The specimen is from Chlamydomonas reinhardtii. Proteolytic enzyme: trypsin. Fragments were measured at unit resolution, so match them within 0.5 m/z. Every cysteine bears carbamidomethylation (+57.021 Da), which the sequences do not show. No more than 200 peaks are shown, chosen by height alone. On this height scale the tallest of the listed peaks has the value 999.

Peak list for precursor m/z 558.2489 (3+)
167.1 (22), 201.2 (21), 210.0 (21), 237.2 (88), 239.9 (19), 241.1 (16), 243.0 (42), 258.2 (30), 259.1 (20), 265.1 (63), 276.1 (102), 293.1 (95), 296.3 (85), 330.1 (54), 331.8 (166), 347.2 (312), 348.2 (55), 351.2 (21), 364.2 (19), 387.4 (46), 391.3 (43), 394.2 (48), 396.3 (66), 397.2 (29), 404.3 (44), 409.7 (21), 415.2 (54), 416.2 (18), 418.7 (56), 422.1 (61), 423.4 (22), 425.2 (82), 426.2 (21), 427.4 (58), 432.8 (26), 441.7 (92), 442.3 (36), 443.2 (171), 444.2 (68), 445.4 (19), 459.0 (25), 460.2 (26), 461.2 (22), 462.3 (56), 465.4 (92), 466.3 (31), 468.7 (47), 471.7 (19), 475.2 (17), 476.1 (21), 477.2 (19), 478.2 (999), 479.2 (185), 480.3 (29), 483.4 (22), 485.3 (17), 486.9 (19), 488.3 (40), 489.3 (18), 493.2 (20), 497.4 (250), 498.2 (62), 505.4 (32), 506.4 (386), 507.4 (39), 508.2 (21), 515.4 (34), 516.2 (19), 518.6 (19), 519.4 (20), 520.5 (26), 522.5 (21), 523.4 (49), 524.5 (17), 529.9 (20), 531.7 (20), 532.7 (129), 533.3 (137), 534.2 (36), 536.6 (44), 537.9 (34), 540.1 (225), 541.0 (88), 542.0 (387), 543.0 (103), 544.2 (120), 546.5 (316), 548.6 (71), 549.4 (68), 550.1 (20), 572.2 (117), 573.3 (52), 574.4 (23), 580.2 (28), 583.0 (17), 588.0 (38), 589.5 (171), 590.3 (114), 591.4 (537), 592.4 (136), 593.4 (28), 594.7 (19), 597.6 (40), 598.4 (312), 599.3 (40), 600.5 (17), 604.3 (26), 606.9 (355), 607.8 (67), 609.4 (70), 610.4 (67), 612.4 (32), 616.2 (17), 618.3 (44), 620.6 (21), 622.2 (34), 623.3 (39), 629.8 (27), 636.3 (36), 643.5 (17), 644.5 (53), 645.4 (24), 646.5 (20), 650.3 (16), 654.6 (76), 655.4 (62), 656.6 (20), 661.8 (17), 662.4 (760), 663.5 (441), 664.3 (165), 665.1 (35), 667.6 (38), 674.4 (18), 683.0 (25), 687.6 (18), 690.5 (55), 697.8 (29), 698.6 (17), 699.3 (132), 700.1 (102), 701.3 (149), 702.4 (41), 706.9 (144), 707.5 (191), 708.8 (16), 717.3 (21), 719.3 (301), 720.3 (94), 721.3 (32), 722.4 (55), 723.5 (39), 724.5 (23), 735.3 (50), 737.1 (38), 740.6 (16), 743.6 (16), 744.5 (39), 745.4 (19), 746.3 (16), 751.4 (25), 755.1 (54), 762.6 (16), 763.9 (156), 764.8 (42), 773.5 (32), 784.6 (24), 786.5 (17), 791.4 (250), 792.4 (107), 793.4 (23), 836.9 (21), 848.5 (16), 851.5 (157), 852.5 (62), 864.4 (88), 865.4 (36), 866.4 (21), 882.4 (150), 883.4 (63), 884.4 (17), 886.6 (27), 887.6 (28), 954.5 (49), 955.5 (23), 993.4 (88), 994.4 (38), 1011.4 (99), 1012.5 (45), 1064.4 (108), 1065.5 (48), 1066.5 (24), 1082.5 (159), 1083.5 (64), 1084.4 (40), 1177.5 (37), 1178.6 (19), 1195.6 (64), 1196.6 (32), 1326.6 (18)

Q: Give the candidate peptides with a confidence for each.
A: EMSLEEYEALMAEK - 99%

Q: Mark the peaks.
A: 478.2 (y4 or y8++), 662.4 (y6), 591.4 (y5), 542.0 (b9++), 506.4 (b8++), 606.9 (y10++), 347.2 (y3), 598.4 (b10++), 719.3 (b6), 791.4 (y7), 497.4 (b8-H2O++), 589.5 (b10-H2O++), 443.2 (b4-H2O), 331.8 (y6++), 1082.5 (b9), 882.4 (b7), 701.3 (b6-H2O), 706.9 (y12++), 592.4 (y5 isotope), 699.3 (b12++), 532.7 (b9-H2O++), 572.2 (b5-H2O), 1064.4 (b9-H2O), 792.4 (y7 isotope), 276.1 (y2), 1011.4 (b8), 720.3 (b6 isotope), 441.7 (b7++), 993.4 (b8-H2O), 864.4 (b7-H2O), 296.3 (y5++), 444.2 (b4-H2O isotope), 883.4 (b7 isotope), 573.3 (b5-H2O isotope), 954.5 (y8), 1012.5 (b8 isotope), 702.4 (b6-H2O isotope), 994.4 (b8-H2O isotope), 865.4 (b7-H2O isotope), 258.2 (y2-H2O), 460.2 (y4-H2O), 955.5 (y8 isotope), 1326.6 (b11)

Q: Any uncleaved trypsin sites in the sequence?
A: None.

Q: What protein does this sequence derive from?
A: Hyaluronan/mRNA-binding protein domain-containing protein (CHLRE_09g393358v5, A8J087), residues 196 to 209.

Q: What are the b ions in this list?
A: b6, b7, b8, b9, b10, b11 and b12.

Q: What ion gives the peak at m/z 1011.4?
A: For m/z 1011.4, the assignment is b8: the first 8 residues (EMSLEEYE), charge 1+.